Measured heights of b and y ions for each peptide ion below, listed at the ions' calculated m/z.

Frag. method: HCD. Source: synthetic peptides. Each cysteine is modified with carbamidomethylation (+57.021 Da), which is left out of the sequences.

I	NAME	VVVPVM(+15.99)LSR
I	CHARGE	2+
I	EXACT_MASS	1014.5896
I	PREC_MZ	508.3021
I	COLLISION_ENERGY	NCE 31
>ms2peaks
- 916.528; 0.02 y8
- 817.460; 0.29 y7
- 754.453; 0.03 b7
- 718.392; 1.00 y6
- 621.339; 0.08 y5
- 522.270; 0.08 y4
- 409.234; 0.38 y7 2+
- 375.235; 0.02 y3
- 359.699; 0.79 y6 2+
- 311.173; 0.01 y5 2+
- 298.213; 0.11 b3
- 262.151; 0.01 y2
- 199.144; 0.98 b2
- 175.119; 0.03 y1

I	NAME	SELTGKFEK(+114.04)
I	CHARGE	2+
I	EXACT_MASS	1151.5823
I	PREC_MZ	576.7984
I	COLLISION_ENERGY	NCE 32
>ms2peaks
- 936.515; 0.43 y7
- 892.441; 0.06 b8
- 823.431; 0.78 y6
- 763.398; 0.03 b7
- 722.383; 0.47 y5
- 665.362; 0.15 y4
- 537.267; 0.20 y3
- 468.761; 0.03 y7 2+
- 431.214; 0.06 b4
- 390.198; 0.07 y2
- 330.166; 0.15 b3
- 261.156; 0.23 y1
- 217.082; 1.00 b2

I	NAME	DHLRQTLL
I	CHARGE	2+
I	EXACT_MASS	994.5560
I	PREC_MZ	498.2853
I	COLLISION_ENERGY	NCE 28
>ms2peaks
- 864.469; 0.17 b7
- 751.385; 0.36 b6
- 743.477; 0.53 y6
- 650.337; 0.07 b5
- 630.393; 0.23 y5
- 522.278; 0.06 b4
- 440.772; 0.21 y7 2+
- 432.738; 0.49 b7 2+
- 376.196; 1.00 b6 2+
- 366.177; 0.08 b3
- 325.672; 0.08 b5 2+
- 253.093; 0.48 b2
- 245.186; 0.11 y2
- 132.102; 0.15 y1

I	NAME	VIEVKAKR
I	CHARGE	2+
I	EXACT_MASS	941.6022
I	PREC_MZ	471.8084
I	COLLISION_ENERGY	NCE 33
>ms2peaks
- 843.541; 0.10 y7
- 730.457; 1.00 y6
- 601.414; 0.36 y5
- 502.346; 0.31 y4
- 422.274; 0.33 y7 2+
- 374.251; 0.15 y3
- 365.732; 0.16 y6 2+
- 342.202; 0.14 b3
- 301.211; 0.06 y5 2+
- 213.160; 0.23 b2
- 175.119; 0.37 y1

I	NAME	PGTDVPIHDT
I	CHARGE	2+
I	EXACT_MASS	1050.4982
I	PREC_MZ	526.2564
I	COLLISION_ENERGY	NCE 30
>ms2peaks
- 954.453; 0.45 y9
- 897.431; 0.22 y8
- 817.420; 0.06 b8
- 796.384; 0.16 y7
- 681.357; 0.40 y6
- 680.361; 0.25 b7
- 582.288; 1.00 y5
- 567.277; 0.07 b6
- 485.235; 0.05 y4
- 470.225; 0.43 b5
- 466.727; 0.46 b9 2+
- 409.214; 0.26 b8 2+
- 372.151; 0.69 y3
- 371.156; 0.58 b4
- 256.129; 0.19 b3
- 235.092; 0.06 y2
- 155.081; 0.34 b2
- 120.066; 0.08 y1